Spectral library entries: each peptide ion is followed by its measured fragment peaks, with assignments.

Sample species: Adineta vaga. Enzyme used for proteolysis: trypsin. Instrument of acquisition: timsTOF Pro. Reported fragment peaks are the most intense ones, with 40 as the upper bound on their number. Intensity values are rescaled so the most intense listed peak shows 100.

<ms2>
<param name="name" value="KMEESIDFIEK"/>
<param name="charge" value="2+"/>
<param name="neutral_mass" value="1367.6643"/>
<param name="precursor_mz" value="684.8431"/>
<mz>258.146 276.155 389.240 518.230 536.308 574.238 665.351 675.831 704.330 721.307 764.417 815.354 833.374 851.453 962.416 980.439 980.492 1093.525 1109.537 1222.566 1240.579 1333.634 1350.650 1368.673 2055.706 4801.876 5000.000</mz>
<intensity>1 2 1 2 4 2 3 5 2 1 2 2 5 5 1 6 4 4 9 2 7 1 10 100 1 2 9</intensity>
<annotation>"y2-H2O" "y2" "y3" "b4" "y4" "" "" "parent-H2O(2+)" "" "" "y6" "b7-H2O" "b7" "y7" "" "b8" "y8" "b9" "y9" "b10" "y10" "" "" "parent" "" "" ""</annotation>
</ms2>
ID confidence: confident, 99%

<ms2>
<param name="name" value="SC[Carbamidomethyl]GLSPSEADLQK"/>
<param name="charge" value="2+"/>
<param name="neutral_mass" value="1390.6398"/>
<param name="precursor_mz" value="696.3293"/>
<mz>214.083 248.070 305.091 331.144 388.257 390.181 400.167 418.176 469.188 477.215 487.198 500.199 503.284 505.207 574.318 587.231 613.284 631.810 669.800 698.357 700.317 703.361 741.340 790.395 827.370 869.427 887.447 956.468 974.479 1087.561 1126.563 1144.585 1262.615 1304.619 1355.641 1373.633 1376.634 1390.715 1391.647 5000.000</mz>
<intensity>3 7 22 3 4 15 5 10 4 6 9 4 6 15 9 4 5 4 4 6 4 6 6 10 3 7 100 5 70 9 3 29 8 5 3 7 6 18 18 8</intensity>
<annotation>"" "b2" "b3" "internal C[Carbamidomethyl]GL" "y3" "a4" "b4-H2O" "b4" "" "a5" "b5-H2O" "internal PSEAD" "y4" "b5" "y5" "" "internal PSEADL" "" "" "" "" "y6" "" "y7" "" "" "y8" "y9-H2O" "y9" "y10" "" "y11" "" "y12" "" "" "" "" "parent" ""</annotation>
</ms2>
ID confidence: confident, 99%

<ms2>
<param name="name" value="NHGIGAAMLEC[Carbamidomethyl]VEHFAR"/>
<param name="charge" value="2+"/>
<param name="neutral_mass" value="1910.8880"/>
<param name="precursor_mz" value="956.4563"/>
<mz>252.112 309.137 381.223 422.220 463.215 479.237 530.292 550.273 621.299 621.319 659.326 692.398 702.385 735.337 752.349 837.436 852.942 865.435 905.415 917.423 927.438 948.430 959.012 1047.459 1050.570 1160.541 1197.628 1362.626 1490.691 1660.809 1797.850 1858.836 1877.861 1894.867 1911.894 2866.124 2866.452 3828.977 3830.520 5000.000</mz>
<intensity>4 2 1 5 1 3 3 5 2 2 2 1 1 2 3 1 2 5 2 2 2 2 10 5 2 2 1 1 3 3 4 3 4 13 100 1 3 1 1 2</intensity>
<annotation>"b2" "b3" "" "b4" "" "b5" "y4" "b6" "" "b7" "y5" "" "" "b8-NH3" "b8" "a9" "" "b9" "" "" "" "" "" "y8" "" "y9" "" "y11" "y13" "y15" "y16" "" "" "" "parent" "" "" "" "" ""</annotation>
</ms2>
ID confidence: confident, 99%

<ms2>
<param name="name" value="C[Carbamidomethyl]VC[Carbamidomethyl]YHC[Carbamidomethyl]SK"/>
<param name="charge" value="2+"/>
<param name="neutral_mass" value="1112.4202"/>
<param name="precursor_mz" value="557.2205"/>
<mz>215.085 233.111 298.095 348.150 376.167 394.173 420.140 422.211 425.154 441.154 459.702 461.164 477.205 531.234 548.215 549.204 549.820 558.827 560.228 583.203 593.198 617.213 621.194 677.301 692.269 693.264 694.296 720.257 726.232 768.382 823.330 836.305 854.283 854.331 863.391 935.394 951.301 953.406 1113.432 1113.565</mz>
<intensity>7 4 5 4 4 23 13 4 3 5 3 21 3 39 7 12 6 6 8 6 11 4 11 3 3 4 33 12 5 5 8 18 4 100 3 4 5 7 79 12</intensity>
<annotation>"" "" "internal HC[Carbamidomethyl]" "" "y3-H2O" "y3" "b3" "" "" "" "" "internal C[Carbamidomethyl]YH" "y7(2+)" "y4" "parent-H2O(2+)" "" "" "" "internal VC[Carbamidomethyl]YH" "b4" "" "" "internal C[Carbamidomethyl]YHC[Carbamidomethyl]" "" "a5" "" "y5" "b5" "" "" "" "y6-H2O" "" "y6" "" "y7-H2O" "" "y7" "parent" ""</annotation>
</ms2>
ID confidence: confident, 99%

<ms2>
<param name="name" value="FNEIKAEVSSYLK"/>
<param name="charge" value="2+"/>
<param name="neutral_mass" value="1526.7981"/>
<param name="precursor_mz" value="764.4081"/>
<mz>245.094 262.119 391.163 423.259 460.218 488.217 504.251 524.314 559.257 611.341 630.292 633.851 710.410 766.390 773.454 839.450 878.468 896.473 973.528 994.581 1024.567 1025.573 1044.575 1069.536 1087.548 1087.564 1105.556 1266.697 1268.615 1380.704 1380.738 1391.698 1491.796 1509.787 1527.810 1529.875 3052.726 3060.329 3825.191 5000.000</mz>
<intensity>2 3 11 2 2 3 3 2 3 2 4 2 4 3 2 4 3 16 4 1 4 5 4 2 2 3 2 4 2 2 4 2 1 10 100 10 2 3 2 9</intensity>
<annotation>"b2-NH3" "b2" "b3" "y3" "" "" "b4" "" "" "" "" "y11(2+)" "" "" "" "" "y8-H2O" "y8" "" "" "y9" "" "" "" "b10-H2O" "" "b10" "y11" "b11" "" "y12" "" "" "" "parent" "" "" "" "" ""</annotation>
</ms2>
ID confidence: confident, 99%